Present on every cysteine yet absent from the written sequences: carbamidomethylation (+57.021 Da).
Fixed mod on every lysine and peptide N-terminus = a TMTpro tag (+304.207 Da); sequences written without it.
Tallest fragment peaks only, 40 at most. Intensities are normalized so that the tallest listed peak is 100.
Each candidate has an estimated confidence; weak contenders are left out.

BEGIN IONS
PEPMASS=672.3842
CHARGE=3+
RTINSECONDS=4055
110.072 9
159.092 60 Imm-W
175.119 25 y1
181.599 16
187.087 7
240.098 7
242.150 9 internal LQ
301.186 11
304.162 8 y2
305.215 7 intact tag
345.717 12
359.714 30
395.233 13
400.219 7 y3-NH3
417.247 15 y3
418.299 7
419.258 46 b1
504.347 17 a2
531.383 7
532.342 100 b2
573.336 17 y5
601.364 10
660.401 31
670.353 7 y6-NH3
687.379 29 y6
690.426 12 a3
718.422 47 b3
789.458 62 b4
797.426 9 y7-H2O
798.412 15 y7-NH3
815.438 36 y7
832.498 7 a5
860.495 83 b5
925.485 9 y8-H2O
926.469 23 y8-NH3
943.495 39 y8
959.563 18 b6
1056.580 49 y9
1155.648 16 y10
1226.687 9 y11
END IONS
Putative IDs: {"NLWAAVLQQNGVLER": "99%"}
Modified residues: only the fixed ones
Chemical formula: C84[13C]7H148N24[15N]2O25
Monoisotopic mass: 2014.1284 Da
Explained intensity: 83%
Species: Mus musculus
Measured neutral mass: 2014.131 Da

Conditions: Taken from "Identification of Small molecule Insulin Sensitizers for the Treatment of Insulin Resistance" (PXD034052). The sample was obtained from Mus musculus. Sample conditions: multiplex: pooled TMTpro-16plex channels of mixed experimental conditions. Digested with trypsin. Spectra were acquired by HCD fragmentation; the instrument was Orbitrap Eclipse.